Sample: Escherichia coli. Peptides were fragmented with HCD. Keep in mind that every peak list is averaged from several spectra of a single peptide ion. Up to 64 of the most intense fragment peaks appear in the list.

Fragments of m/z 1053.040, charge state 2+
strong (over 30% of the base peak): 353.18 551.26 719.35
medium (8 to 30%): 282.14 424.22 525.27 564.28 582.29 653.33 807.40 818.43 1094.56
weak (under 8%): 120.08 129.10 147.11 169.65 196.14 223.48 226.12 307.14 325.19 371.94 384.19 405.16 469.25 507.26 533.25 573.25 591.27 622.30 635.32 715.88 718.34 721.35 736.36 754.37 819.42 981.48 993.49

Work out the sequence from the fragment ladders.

The precursor, m/z 1053.040 with charge state 2+, has neutral mass 2104.065 Da.

y ions, from the C-terminus, starting at water plus a proton (19.018):
y1 147.11: +128.09 = K
y ion 307.14: +160.03 = a gap, perhaps C + G
y ion 551.26: +244.12 = a gap, perhaps F + P, or L/I + M
y ion 622.30: +71.04 = A
y ion 719.35: +97.05 = P
y ion 818.43: +99.08 = V
y ion 981.48: +163.05 = Y
y ion 1094.56: +113.08 = L/I
Subtracting the last y ion from MH+: 1010.51 = an unassigned stretch

b ions read from the N-terminal end; the starting point is a proton (1.007):
b ion 282.14: +281.13 = an unassigned stretch
b ion 353.18: +71.04 = A
b ion 424.22: +71.04 = A
b ion 525.27: +101.05 = T
b ion 582.29: +57.02 = G
b ion 653.33: +71.04 = A
b ion 754.37: +101.04 = T

Across the two ladders, b 754.37 to the complement of y 1094.56: 257.15 = a gap, perhaps E + K, or R + T

From these steps alone: <281.13>AATGAT<257.15>LYVPA<244.12><160.03>K. L stands for leucine or isoleucine, which have the same mass.

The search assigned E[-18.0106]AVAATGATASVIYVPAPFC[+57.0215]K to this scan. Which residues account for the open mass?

281.13 Da is E[-18.0106]AV, whose residues add up to 281.138.
257.15 Da is ASV, whose residues add up to 257.138.
244.12 Da is PF, whose residues add up to 244.121.
160.03 Da is C[+57.0215], whose residues add up to 160.031.
The peptide's calculated mass is 2104.066 Da.

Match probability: 99%
Interpreted peaks:
- y6, 719.35
- y4, 551.26
- b4, 353.18
- b5, 424.22
- b7-18, 564.28
- b10-18, 807.40
- y7, 818.43
- b8, 653.33
- b3, 282.14
- b7, 582.29
- b6, 525.27
- y9, 1094.56
- y2, 307.14
- b6-18, 507.26
- b9-18, 736.36
- F immonium, 120.08
- y8, 981.48
- y7+i, 819.42
- y5, 622.30
- b8-18, 635.32
- a4, 325.19
- y1-18, 129.10
- b9, 754.37
- internal PAPFC[+57.0215], 573.25
- internal PFC[+57.0215], 405.16
- b12-18, 993.49
- y1, 147.11
- y4-18, 533.25